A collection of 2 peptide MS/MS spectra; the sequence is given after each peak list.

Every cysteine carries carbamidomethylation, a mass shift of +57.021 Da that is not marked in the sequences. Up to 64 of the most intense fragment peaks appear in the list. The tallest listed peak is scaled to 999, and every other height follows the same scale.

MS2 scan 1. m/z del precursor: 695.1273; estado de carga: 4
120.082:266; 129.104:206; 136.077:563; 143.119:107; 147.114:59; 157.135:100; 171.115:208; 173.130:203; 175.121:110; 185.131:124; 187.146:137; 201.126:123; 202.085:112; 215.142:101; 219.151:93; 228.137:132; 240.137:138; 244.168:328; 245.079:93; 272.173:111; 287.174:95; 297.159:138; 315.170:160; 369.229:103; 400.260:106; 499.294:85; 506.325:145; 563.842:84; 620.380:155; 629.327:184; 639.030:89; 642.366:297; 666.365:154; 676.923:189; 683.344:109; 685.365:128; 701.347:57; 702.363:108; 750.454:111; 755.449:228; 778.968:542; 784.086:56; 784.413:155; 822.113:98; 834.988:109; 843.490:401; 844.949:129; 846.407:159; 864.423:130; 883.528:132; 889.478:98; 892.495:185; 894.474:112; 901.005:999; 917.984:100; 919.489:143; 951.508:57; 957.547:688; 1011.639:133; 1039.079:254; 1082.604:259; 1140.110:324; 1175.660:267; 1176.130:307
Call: LGGSLADSYLDEGFLLDKKIGVNQPK (confident, 99%)
PTMs: none; Source protein: T-complex protein 1 subunit beta (CCT2, P78371); Taxon: Homo sapiens; Observed mass: 2776.480 Da
Explained peaks:
120.082:266 = immonium F; 129.104:206 = y1-H2O; 136.077:563 = immonium Y; 143.119:107 = a2; 147.114:59 = y1; 157.135:100 = internal LA-CO; 171.115:208 = b2; 173.130:203 = internal SL-CO; 175.121:110 = ?; 185.131:124 = internal LA; 187.146:137 = ?; 201.126:123 = internal SL; 202.085:112 = internal GGS; 215.142:101 = ?; 219.151:93 = ?; 228.137:132 = b3; 240.137:138 = ?; 244.168:328 = y2; 245.079:93 = internal DE; 272.173:111 = ?; 287.174:95 = a4; 297.159:138 = b4-H2O; 315.170:160 = b4; 369.229:103 = ?; 400.260:106 = ?; 499.294:85 = b6; 506.325:145 = y9^2; 563.842:84 = y10^2; 620.380:155 = y11^2; 629.327:184 = ?; 639.030:89 = ?; 642.366:297 = y6; 666.365:154 = ?; 676.923:189 = y12^2; 683.344:109 = b8-H2O; 685.365:128 = ?; 701.347:57 = b8; 702.363:108 = ?; 750.454:111 = y13^2; 755.449:228 = y7; 778.968:542 = y14^2; 784.086:56 = y21^3; 784.413:155 = ?; 822.113:98 = ?; 834.988:109 = ?; 843.490:401 = y15^2; 844.949:129 = ?; 846.407:159 = b9-H2O; 864.423:130 = b9; 883.528:132 = ?; 889.478:98 = ?; 892.495:185 = y16-NH3^2; 894.474:112 = ?; 901.005:999 = y16^2; 917.984:100 = ?; 919.489:143 = ?; 951.508:57 = ?; 957.547:688 = y17^2; 1011.639:133 = y9; 1039.079:254 = y18^2; 1082.604:259 = y19^2; 1140.110:324 = y20^2; 1175.660:267 = ?; 1176.130:307 = ?

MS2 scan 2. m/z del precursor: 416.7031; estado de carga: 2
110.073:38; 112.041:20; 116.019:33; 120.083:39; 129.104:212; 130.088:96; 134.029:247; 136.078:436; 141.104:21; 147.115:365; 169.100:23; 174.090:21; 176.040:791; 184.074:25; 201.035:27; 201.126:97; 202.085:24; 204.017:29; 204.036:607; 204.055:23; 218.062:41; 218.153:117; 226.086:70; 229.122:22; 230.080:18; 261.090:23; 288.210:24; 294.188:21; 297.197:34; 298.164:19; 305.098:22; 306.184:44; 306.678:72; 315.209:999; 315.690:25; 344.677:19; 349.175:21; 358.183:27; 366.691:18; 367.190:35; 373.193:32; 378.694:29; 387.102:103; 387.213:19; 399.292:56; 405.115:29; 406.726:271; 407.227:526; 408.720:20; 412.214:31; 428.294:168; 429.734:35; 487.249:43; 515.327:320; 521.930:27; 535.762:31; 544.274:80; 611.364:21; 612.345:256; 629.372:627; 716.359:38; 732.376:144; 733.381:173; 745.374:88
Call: [+43.0058]-CNSLPAK (confident, 99%)
PTMs: carbamylation on the N-terminus; Source protein: Vacuolar protein sorting-associated protein 29 (VPS29, Q9UBQ0); Taxon: Homo sapiens; Observed mass: 831.392 Da
Explained peaks:
110.073:38 = ?; 112.041:20 = ?; 116.019:33 = ?; 120.083:39 = ?; 129.104:212 = y1-H2O; 130.088:96 = y1-NH3; 134.029:247 = ?; 136.078:436 = ?; 141.104:21 = internal PA-CO; 147.115:365 = y1; 169.100:23 = internal PA; 174.090:21 = internal NS-CO; 176.040:791 = ?; 184.074:25 = internal NS-H2O; 201.035:27 = ?; 201.126:97 = y2-NH3; 202.085:24 = internal NS; 204.017:29 = ?; 204.036:607 = ?; 204.055:23 = ?; 218.062:41 = ?; 218.153:117 = y2; 226.086:70 = ?; 229.122:22 = ?; 230.080:18 = ?; 261.090:23 = ?; 288.210:24 = ?; 294.188:21 = ?; 297.197:34 = y3-H2O; 298.164:19 = ?; 305.098:22 = ?; 306.184:44 = y6-H2O^2; 306.678:72 = y6-NH3^2; 315.209:999 = y3; 315.690:25 = ?; 344.677:19 = ?; 349.175:21 = ?; 358.183:27 = ?; 366.691:18 = ?; 367.190:35 = ?; 373.193:32 = ?; 378.694:29 = ?; 387.102:103 = ?; 387.213:19 = ?; 399.292:56 = ?; 405.115:29 = ?; 406.726:271 = ?; 407.227:526 = ?; 408.720:20 = ?; 412.214:31 = ?; 428.294:168 = y4; 429.734:35 = ?; 487.249:43 = ?; 515.327:320 = y5; 521.930:27 = ?; 535.762:31 = ?; 544.274:80 = ?; 611.364:21 = y6-H2O; 612.345:256 = y6-NH3; 629.372:627 = y6; 716.359:38 = ?; 732.376:144 = ?; 733.381:173 = ?; 745.374:88 = ?

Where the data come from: The sample comes from Homo sapiens. Protease for the digest: trypsin. Precursor fragmentation: HCD.